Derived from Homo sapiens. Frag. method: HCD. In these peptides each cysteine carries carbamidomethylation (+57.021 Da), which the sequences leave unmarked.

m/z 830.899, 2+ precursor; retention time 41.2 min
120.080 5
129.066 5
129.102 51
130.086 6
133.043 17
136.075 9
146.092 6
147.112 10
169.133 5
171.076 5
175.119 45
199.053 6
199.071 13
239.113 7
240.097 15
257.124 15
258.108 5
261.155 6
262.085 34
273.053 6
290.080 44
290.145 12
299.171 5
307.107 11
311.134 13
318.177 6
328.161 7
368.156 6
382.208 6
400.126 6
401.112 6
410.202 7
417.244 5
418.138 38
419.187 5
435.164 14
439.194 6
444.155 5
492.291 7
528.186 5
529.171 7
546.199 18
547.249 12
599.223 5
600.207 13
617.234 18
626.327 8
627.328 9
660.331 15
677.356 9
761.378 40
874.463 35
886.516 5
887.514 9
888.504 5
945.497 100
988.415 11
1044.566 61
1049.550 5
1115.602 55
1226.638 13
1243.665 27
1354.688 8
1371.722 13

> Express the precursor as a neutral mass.
Computed: 1659.783 Da. Method: (m/z − 1.00728) × 2.

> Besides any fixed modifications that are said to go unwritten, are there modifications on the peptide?
No, there is none to report.

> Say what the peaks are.
y1 +R at 175.119 | y2 +D at 290.145 | y3 +E at 419.187 | y4 +Q at 547.249 | y5 +L at 660.331 | y6 +T at 761.378 | y7 +L at 874.463 | y8 +A at 945.497 | y9 +V at 1044.566 | y10 +A at 1115.602 | y11 +Q at 1243.665 | y12 +Q at 1371.722 | b2 +CE at 290.080 | b3 +Q at 418.138 | b4 +Q at 546.199 | b5 +A at 617.234 | y11-NH3 at 1226.638 | y12-NH3 at 1354.688 | y12-H2O 2+ at 677.356 | b3-H2O at 400.126 | b3-NH3 at 401.112 | b4-H2O at 528.186 | b4-NH3 at 529.171 | b5-H2O at 599.223 | b5-NH3 at 600.207 | a1 at 133.043 | a2 at 262.085 | int. EQ-H2O at 240.097 | int. QQ at 257.124 | int. EQ at 258.108 | int. QAV at 299.171 | int. QQA at 328.161

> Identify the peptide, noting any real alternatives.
{"CEQQAVALTLQEDR": "99%"}

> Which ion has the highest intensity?
The peak at m/z 945.497 comes from y8, that is, the last 8 residues (ALTLQEDR), charge 1+.